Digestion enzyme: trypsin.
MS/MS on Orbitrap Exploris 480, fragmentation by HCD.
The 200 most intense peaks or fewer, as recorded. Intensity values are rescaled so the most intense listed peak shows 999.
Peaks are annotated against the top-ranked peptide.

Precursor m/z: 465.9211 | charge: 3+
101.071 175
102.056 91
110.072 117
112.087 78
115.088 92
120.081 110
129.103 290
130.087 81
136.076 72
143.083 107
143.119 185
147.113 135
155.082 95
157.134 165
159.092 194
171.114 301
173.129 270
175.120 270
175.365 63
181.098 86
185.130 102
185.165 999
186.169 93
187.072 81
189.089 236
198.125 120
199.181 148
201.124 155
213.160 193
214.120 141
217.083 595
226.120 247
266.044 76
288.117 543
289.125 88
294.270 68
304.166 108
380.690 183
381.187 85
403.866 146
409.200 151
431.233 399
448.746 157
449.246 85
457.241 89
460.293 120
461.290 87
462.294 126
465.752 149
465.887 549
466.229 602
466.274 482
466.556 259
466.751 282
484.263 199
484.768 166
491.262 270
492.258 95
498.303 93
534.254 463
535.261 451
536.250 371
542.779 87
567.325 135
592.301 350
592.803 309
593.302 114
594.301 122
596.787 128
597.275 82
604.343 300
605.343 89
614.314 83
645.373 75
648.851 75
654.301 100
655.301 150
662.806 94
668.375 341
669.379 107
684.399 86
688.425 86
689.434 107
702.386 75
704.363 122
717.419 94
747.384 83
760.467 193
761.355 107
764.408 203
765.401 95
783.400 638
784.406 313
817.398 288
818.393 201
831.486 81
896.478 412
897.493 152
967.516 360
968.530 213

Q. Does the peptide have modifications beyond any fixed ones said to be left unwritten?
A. No.

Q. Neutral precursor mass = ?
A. 1394.741 Da, i.e. (m/z − 1.00728) × 3.

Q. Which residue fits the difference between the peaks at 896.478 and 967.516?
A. Difference 71.038, in line with alanine (A) (residue mass 71.037).

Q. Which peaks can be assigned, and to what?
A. Imm-E = 102.056 | Imm-R-NH3 = 112.087 | y1-H2O = 129.103 | y1-NH3 = 130.087 | Imm-Y = 136.076 | y1 = 147.113 | a2 = 185.165 | a2 13C = 186.169 | b2 = 213.160 | int SEA = 288.117 | y7++ = 448.746 | y7++ 13C = 449.246 | y8++ = 484.263 | y8++ 13C = 484.768 | y4 = 567.325 | y10++ = 592.301 | y10++ 13C = 592.803 | y10++ 13C2 = 593.302 | y5 = 668.375 | y5 13C = 669.379 | y6 = 783.400 | y6 13C = 784.406 | y7 = 896.478 | y8 = 967.516

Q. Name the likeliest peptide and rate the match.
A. VISEALDTTYRK
Confidence: 0.99

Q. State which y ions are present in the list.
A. y1, y4, y5, y6, y7, y8 and y10.

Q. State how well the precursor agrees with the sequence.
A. The calculated value is m/z 465.9208, and the resulting error is +0.7 ppm.